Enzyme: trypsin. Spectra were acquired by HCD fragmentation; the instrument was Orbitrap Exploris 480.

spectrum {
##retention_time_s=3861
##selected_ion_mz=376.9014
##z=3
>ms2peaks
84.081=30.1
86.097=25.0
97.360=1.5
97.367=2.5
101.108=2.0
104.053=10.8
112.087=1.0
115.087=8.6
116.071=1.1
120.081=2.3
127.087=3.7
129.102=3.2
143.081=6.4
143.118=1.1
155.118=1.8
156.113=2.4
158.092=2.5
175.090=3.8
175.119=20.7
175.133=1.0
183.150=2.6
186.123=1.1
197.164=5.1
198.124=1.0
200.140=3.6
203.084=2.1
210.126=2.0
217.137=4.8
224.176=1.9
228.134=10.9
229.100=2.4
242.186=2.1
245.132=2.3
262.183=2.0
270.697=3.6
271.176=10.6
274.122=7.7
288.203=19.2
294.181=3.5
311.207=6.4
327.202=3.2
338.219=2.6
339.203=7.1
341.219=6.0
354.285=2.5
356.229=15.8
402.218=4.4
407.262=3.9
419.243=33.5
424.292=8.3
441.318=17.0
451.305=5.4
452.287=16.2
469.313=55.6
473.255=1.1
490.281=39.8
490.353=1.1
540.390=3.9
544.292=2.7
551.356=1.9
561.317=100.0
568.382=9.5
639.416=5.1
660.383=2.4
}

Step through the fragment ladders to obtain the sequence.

The precursor is at m/z 376.9014, its charge is 3+, and its neutral mass is 1127.682 Da.

y fragments, read from the C-terminus, starting with one water and one proton (19.018):
y1 175.119: +156.101 = R
y2 288.203: +113.084 = L/I
y3 419.243: +131.040 = M
y4 490.281: +71.038 = A
y5 561.317: +71.036 = A
y6 660.383: +99.066 = V
What is left from the last y ion to MH+: 468.31 = residues left unassigned

b series | from N-terminus | start H+ (1.007):
b2 242.186: +241.179 = possibly K + L/I
b3 356.229: +114.043 = N
b4 469.313: +113.084 = L/I
b5 568.382: +99.069 = V
b6 639.416: +71.034 = A

From these steps alone: [gap 241.179]NLVAAMLR. Each L may be isoleucine.

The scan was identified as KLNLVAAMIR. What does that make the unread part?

241.179 = KL (calculated 241.179)
The whole peptide comes to 1127.685 Da, against 1127.682 measured.

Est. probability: 99%
Fragment matches:
84.081	imm(K-NH3)
86.097	imm(L/I)
101.108	a1
104.053	imm(M)
112.087	imm(R-NH3)
115.087	internal-AA-CO
143.081	internal-AA
158.092	y1-NH3
175.090	internal-AM-CO
175.119	y1
200.140	internal-LN-CO
203.084	internal-AM
210.126	y3²⁺
217.137	internal-MI-CO
224.176	b2-H2O
228.134	internal-LN
242.186	b2
245.132	internal-MI
271.176	y2-NH3
274.122	internal-AAM
288.203	y2
311.207	b6-H2O²⁺
327.202	internal-NLV
338.219	b3-H2O
339.203	b3-NH3
341.219	internal-LNL
356.229	b3
402.218	y3-NH3
419.243	y3
441.318	a4
451.305	b4-H2O
452.287	b4-NH3
469.313	b4
473.255	y4-NH3
490.281	y4
540.390	a5
544.292	y5-NH3
551.356	b5-NH3
561.317	y5
568.382	b5
639.416	b6
660.383	y6